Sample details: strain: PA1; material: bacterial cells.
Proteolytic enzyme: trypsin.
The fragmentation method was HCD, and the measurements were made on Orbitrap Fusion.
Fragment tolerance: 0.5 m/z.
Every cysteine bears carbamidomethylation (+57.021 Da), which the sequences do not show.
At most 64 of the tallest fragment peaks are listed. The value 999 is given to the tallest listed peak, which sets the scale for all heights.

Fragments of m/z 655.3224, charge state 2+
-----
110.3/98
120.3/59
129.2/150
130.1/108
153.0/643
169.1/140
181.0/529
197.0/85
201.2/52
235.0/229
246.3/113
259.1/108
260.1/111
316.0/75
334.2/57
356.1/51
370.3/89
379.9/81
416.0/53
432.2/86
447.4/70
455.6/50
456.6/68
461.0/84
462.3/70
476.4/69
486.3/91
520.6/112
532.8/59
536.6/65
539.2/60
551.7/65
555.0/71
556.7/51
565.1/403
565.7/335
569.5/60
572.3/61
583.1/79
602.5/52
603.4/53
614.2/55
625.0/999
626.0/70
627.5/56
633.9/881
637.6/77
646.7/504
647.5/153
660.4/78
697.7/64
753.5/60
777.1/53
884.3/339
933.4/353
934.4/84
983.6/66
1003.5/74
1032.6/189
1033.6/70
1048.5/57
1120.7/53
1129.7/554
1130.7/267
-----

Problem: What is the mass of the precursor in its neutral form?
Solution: 1308.630 Da [(m/z − 1.00728) × 2].

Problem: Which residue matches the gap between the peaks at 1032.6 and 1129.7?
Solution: The gap is 97.1, which matches proline (P), residue mass 97.1.

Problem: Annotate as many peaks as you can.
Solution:
mz,ion
246.3,y2 +VK
432.2,y4 +GE
660.4,y6 +VE
933.4,y9 +GSE
1032.6,y10 +V
1129.7,y11 +P
565.1,y11^2
181.0,b1 +[Carbamyl]-H
260.1,b2-H2O
153.0,a1
646.7,p-H2O^2
934.4,y9 isotope
1033.6,y10 isotope
1130.7,y11 isotope

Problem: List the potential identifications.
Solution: [Carbamyl]-HPVGSEVEGEVK (confidence 0.90)

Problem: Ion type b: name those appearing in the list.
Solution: b1.

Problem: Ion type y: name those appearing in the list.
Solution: y2, y4, y6, y9, y10 and y11.